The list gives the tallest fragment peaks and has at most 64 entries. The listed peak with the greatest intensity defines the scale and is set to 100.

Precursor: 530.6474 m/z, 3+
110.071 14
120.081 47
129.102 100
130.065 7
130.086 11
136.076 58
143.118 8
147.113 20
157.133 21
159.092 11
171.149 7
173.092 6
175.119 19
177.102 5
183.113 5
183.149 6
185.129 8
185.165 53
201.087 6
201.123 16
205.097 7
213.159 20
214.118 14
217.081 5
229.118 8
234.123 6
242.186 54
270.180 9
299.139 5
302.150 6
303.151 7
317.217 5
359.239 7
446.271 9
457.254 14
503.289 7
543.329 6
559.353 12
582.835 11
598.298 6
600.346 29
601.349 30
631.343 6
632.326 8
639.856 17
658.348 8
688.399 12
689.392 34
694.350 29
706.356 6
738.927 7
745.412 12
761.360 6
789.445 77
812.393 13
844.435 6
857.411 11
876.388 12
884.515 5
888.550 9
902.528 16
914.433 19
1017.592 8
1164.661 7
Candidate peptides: {"LVVNFESDKLKAVK": "confident"}
Mods: none | Matched intensity: 34% | Bonds covered: 8 of 13 | Source protein: Protein-glutamine gamma-glutamyltransferase 2 (TGM2, P21980) | Organism: Homo sapiens | Measured neutral mass: 1588.920 Da | Order not fixed by the main ion series: S7-K11, A12-V13
Annotation: 120.081 is Imm-F | 129.102 is y1-H2O | 130.086 is y1-NH3 | 147.113 is y1 | 185.165 is a2 | 213.159 is b2 | 317.217 is y3 | 582.835 is y10²⁺ | 631.343 is y11-NH3²⁺ | 639.856 is y11²⁺ | 689.392 is y12²⁺ | 738.927 is y13²⁺ | 888.550 is y8 | 1017.592 is y9 | 1164.661 is y10

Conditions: The sample derives from Homo sapiens. Experimental condition: material: lung tissue; clinical group: lung adenocarcinoma tumor; method: nanoLC-MS/MS, Q Exactive Plus, data-dependent, label-free. Digestion of the proteins employed trypsin. Frag. method: HCD.